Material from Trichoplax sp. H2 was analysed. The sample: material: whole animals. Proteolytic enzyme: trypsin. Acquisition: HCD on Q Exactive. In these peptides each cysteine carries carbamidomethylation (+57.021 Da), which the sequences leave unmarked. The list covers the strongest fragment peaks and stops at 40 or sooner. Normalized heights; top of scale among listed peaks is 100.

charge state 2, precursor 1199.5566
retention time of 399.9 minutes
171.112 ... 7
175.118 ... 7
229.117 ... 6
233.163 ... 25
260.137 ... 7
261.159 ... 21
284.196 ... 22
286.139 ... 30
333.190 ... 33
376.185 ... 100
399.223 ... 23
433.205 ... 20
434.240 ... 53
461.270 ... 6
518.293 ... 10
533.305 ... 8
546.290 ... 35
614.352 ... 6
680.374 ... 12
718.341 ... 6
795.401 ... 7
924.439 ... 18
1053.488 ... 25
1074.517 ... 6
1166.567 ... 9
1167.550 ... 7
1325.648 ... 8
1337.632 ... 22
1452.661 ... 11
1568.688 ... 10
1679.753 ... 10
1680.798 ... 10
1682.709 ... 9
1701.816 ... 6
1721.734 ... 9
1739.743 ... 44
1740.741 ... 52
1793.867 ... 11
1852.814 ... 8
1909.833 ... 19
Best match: IFDLGLGDDDGNIEEDFVTWK
Reliability: 99%
Calculated mass: 2397.1012 Da; Precursor mass error: -1.1 ppm; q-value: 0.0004; Protein: NADPH--cytochrome P450 reductase (TRIADDRAFT_63169, B3RJK4); Residues: 192-212
Assigned peaks: 171.112 int LG, 229.117 int DL, 233.163 a2, 261.159 b2, 284.196 int LGL, 286.139 int DLG, 333.190 y2, 376.185 b3, 399.223 int DLGL, 433.205 int FDLG, 434.240 y3, 518.293 a5, 533.305 y4, 546.290 b5, 680.374 y5, 795.401 y6, 924.439 y7, 1053.488 y8, 1166.567 y9, 1337.632 y11, 1452.661 y12, 1682.709 y14, 1721.734 y15-H2O, 1739.743 y15, 1740.741 y15 isotope, 1852.814 y16, 1909.833 y17